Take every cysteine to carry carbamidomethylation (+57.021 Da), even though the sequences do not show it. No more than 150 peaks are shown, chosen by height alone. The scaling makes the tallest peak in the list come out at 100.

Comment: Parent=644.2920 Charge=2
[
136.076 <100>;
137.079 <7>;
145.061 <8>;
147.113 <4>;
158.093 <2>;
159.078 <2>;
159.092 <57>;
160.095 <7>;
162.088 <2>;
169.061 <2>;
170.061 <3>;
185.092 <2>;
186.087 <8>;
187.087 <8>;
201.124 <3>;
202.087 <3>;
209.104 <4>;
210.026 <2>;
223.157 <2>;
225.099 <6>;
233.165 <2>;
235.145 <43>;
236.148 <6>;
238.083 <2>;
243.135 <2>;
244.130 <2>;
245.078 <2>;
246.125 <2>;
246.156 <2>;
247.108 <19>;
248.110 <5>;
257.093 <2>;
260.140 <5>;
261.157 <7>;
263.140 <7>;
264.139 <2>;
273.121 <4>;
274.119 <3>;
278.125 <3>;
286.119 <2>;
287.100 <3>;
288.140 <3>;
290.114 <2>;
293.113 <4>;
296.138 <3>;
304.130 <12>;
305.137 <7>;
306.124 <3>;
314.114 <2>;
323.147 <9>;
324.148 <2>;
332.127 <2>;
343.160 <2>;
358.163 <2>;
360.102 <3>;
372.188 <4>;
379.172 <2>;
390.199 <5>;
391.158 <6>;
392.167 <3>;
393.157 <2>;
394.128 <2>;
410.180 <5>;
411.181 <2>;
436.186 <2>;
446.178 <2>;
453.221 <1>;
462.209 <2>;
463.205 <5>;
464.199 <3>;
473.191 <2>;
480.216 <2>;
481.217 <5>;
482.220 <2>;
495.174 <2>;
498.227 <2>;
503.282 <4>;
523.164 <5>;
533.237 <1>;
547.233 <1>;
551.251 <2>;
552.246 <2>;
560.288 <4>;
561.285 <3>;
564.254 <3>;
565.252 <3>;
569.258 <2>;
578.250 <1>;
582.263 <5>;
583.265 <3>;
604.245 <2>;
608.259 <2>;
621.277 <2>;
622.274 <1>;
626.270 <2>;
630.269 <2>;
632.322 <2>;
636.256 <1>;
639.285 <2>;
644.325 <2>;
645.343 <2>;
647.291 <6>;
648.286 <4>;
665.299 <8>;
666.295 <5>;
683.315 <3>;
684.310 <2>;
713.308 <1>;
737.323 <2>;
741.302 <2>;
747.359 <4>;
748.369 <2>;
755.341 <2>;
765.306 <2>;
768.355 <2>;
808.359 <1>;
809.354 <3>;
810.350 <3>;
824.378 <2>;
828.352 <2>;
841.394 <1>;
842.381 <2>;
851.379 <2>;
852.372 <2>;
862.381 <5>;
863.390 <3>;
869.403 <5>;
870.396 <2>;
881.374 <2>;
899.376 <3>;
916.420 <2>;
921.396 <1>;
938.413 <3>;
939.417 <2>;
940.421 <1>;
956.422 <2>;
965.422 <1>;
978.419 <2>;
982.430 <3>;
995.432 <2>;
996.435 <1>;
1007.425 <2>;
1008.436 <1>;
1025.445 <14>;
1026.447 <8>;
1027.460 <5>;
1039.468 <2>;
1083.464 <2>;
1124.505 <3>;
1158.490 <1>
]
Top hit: YVYDDEIENK, probability 0.99
PTMs: none
Elemental formula: C57H82N12O22
Precursor mass error: +2.2 ppm
Neutral mass: 1286.569 Da
Termini: one end was not made by the enzyme
Order not fixed by the main ion series: none
Interpreted peaks: 147.11 [y(1)], 261.16 [y(2)], 390.20 [y(3)], 503.28 [y(4)], 632.32 [y(5)], 747.36 [y(6)], 862.38 [y(7)], 1025.45 [y(8)], 1124.51 [y(9)], 263.14 [b(2)], 244.13 [y(2)-NH3], 372.19 [y(3)-H2O], 1007.43 [y(8)-H2O], 235.15 [a(2)], 358.16 [int(DEI)], 360.10 [int(DDE)], 394.13 [int(YDD)], 473.19 [int(DDEI)], 136.08 [imm Y], 137.08 [imm Y 13C], 236.15 [a(2) 13C], 748.37 [y(6) 13C], 863.39 [y(7) 13C], 1008.44 [y(8)-H2O 13C], 1026.45 [y(8) 13C]

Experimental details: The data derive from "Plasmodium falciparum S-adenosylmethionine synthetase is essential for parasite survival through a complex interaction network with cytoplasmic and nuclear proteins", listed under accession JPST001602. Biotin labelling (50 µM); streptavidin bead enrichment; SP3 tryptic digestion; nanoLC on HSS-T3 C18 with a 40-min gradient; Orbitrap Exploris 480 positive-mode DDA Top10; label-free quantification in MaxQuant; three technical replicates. Cleavage enzyme: trypsin. Fragmentation | HCD.